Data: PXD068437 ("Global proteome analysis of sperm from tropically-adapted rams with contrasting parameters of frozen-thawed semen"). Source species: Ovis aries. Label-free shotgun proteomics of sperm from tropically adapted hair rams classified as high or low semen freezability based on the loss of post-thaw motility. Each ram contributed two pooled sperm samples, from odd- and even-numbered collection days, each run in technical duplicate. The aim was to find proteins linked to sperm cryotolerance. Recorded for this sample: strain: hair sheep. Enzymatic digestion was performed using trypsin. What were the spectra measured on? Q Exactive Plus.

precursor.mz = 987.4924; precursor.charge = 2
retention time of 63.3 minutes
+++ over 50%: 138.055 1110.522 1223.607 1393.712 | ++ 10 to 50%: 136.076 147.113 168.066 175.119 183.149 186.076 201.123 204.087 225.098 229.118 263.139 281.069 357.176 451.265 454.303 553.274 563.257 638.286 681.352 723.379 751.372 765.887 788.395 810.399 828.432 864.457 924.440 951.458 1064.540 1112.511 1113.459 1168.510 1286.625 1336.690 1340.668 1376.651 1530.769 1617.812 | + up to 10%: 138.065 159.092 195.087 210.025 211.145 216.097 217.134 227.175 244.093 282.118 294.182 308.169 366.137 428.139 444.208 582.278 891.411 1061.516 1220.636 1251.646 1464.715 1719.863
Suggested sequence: DIQSHGIIWNETEYLR
Certainty: high, 99%
Molecular formula: C88H132N24O28
Share of listed intensity explained: 61%
Bonds covered: 12 of 15
Protein: F-actin-capping protein subunit alpha (JEQ12_014893, A0A6P3EB64)
Residues: 103-118
Fragment assignments:
136.08  immonium Y
159.09  immonium W
175.12  y1
195.09  internal HG
201.12  a2
216.10  internal QS
225.10  internal SH
227.18  internal II
229.12  b2
244.09  internal NE
282.12  internal SHG
308.17  internal HGI
357.18  b3
444.21  b4
451.27  y3
563.26  b5-H2O
638.29  b6
681.35  y5
723.38  a7
751.37  b7
765.89  y12^2+
810.40  y6
864.46  b8
924.44  y7
1110.52  y8
1223.61  y9
1336.69  y10
1376.65  b12-H2O
1393.71  y11
1530.77  y12
1617.81  y13